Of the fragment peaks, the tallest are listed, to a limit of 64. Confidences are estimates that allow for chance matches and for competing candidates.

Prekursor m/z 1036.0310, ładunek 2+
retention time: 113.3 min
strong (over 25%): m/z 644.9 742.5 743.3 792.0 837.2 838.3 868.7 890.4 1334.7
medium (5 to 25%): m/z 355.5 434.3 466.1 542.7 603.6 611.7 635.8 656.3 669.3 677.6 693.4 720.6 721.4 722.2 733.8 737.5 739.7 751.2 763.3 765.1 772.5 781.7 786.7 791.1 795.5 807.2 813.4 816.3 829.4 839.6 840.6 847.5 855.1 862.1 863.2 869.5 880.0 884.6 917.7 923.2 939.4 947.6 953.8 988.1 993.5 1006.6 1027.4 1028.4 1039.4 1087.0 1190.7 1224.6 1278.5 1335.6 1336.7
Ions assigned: y4 (434.3) | y9 (847.5) | y12 (1190.7) | y14 (1334.7) | y17²⁺ (837.2) | b7 (737.5) | b12 (1224.6) | y8-H2O (772.5) | y9-H2O (829.4)
Peptide: LGLDPQIGSLDDGAGDLSLSK
Confidence: 0.90
Chemical formula: C88H147N23O34
Share of listed intensity explained: 19%
Cleavages seen: 5 of 20
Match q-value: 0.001
Protein match: Zinc finger protein PLAG1 (PLAG1, Q6DJT9)
Position in protein: 382-402
Protein's organism: Homo sapiens

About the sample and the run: The sample was obtained from Homo sapiens. Conditions of this sample: strain: HEK293 Flp-In T-REx; material: centrosome-nucleus complexes; extract: streptavidin pull-down (BioID). Digestion was done with trypsin. These are CID spectra acquired on Orbitrap Fusion. The fragment scans are low resolution (about ±0.5 m/z).